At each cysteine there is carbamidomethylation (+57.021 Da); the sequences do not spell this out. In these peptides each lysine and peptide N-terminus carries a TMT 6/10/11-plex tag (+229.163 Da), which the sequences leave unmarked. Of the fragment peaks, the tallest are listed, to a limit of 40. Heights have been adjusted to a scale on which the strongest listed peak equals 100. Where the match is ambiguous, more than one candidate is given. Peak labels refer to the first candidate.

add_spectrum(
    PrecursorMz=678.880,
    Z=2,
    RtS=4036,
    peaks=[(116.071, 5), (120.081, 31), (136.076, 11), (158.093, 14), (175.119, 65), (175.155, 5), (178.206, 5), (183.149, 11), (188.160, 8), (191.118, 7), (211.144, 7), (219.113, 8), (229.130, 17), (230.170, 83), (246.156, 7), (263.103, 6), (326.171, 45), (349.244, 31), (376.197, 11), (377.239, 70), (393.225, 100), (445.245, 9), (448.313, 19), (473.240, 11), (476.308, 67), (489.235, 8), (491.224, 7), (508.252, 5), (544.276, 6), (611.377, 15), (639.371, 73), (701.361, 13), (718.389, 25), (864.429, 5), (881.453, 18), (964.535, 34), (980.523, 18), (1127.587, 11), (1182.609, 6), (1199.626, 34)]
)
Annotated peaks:
175.12,y(1)+
246.16,y(2)+
393.23,y(3)+
508.25,y(4)+
718.39,y(6)+
881.45,y(7)+
980.52,y(8)+
377.24,b(1)+
476.31,b(2)+
639.37,b(3)+
964.54,b(6)+
158.09,y(1)-NH3+
229.13,y(2)-NH3+
376.20,y(3)-NH3+
491.22,y(4)-NH3+
701.36,y(6)-NH3+
864.43,y(7)-NH3+
349.24,a(1)+
448.31,a(2)+
611.38,a(3)+
183.15,internal-PL-CO
191.12,internal-FA-CO
211.14,internal-PL
219.11,internal-FA
263.10,internal-DF
326.17,internal-PLD
473.24,internal-PLDF
489.24,internal-YPLD
544.28,internal-PLDFA
120.08,imm(F)
136.08,imm(Y)
230.17,cleaved tag
Putative peptide: FVYPLDFAR, 99%
Modifications: only the fixed ones
Chemical formula: C64[13C]4H98N13[15N]O15
Monoisotopic mass: 1355.7441 Da
Share of listed intensity explained: 91%
Peptide ends: one end was not made by the enzyme

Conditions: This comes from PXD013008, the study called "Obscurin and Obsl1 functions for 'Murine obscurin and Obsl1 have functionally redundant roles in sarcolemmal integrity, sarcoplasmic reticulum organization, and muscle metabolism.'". The biological source of the sample is Mus musculus. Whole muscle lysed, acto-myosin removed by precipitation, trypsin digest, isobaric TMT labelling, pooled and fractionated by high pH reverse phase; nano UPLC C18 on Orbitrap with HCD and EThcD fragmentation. Sample details: run type: fraction series; material: soleus muscle. Proteins were proteolysed with trypsin. Measured on LTQ Orbitrap Elite (HCD).